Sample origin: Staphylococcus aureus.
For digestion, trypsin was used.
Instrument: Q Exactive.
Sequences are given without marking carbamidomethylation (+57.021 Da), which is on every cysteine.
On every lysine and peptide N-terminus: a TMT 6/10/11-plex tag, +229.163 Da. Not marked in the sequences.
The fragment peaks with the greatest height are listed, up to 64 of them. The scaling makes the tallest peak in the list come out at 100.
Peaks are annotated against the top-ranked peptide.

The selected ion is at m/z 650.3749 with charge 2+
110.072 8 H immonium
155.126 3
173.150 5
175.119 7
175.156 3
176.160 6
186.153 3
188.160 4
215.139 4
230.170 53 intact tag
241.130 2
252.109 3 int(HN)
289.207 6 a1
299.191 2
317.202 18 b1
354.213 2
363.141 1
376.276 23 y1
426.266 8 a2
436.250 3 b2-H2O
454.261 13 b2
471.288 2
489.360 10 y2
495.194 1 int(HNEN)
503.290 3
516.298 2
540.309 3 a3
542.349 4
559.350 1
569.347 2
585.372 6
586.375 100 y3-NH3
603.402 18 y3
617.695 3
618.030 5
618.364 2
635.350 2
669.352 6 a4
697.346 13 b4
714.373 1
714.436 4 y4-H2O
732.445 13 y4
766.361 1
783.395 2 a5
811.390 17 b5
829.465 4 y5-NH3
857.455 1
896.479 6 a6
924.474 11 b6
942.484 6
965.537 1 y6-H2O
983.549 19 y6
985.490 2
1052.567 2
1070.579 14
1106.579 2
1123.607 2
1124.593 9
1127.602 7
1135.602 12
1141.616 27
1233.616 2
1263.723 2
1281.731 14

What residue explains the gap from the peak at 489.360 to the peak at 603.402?
Between the peaks lies a gap of 114.042, matching asparagine (N), for which the residue mass is 114.043.

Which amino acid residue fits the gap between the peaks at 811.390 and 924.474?
Observed 113.084, residue mass 113.084, matched to leucine or isoleucine (L/I).

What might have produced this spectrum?
SHNENLK [0.99]

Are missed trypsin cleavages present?
It has none.

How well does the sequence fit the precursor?
The error is +0.3 ppm relative to the theoretical m/z of 650.3747.

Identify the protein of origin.
Ferrous-iron efflux pump FieF (fieF, A0A6N3BVG0), residues 2 to 8 (not unique: other genes encoding it, 8).

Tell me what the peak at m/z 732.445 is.
For m/z 732.445, the assignment is y4: the last 4 residues (ENLK), charge 1+.